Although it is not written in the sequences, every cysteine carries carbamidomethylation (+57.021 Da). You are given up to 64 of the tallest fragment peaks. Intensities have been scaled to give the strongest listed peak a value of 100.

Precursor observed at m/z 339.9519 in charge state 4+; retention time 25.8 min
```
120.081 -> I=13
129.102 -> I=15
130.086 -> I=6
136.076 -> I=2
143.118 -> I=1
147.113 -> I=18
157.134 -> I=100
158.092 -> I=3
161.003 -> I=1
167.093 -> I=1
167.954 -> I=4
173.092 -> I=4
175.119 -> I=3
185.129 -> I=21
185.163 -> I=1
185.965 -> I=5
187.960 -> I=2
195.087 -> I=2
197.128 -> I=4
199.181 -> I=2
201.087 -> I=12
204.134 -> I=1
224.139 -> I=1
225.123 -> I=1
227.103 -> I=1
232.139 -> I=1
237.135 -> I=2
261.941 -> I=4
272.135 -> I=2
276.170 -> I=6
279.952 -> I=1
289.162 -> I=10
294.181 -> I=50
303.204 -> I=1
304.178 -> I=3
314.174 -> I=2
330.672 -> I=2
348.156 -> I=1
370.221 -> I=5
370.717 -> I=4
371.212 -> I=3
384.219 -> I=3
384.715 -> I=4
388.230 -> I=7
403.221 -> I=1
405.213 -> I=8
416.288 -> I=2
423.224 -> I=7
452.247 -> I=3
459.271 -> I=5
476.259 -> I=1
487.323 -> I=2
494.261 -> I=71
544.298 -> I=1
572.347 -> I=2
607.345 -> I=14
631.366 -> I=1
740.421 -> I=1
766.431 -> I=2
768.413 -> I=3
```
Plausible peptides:
1. QLIVHGHIAVGGR	90%
Modifications: none
Monoisotopic mass: 1355.7786 Da
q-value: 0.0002
Ions assigned: 158.092 [y1-NH3], 175.119 [y1], 224.139 [b2-H2O], 225.123 [b2-NH3], 232.139 [y2], 272.135 [y3-NH3], 289.162 [y3], 370.221 [y4-H2O], 384.219 [b7-H2O++], 384.715 [b7-NH3++], 388.230 [y4], 452.247 [y9++], 459.271 [y5], 572.347 [y6], 766.431 [y8], 768.413 [b7-NH3]

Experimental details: Sample details: organism: Metallosphaera javensis; material: whole cells; treatment: none (host monoculture). Enzymatic digestion was performed using trypsin. Spectra were acquired by HCD fragmentation; the instrument was Orbitrap Exploris 480.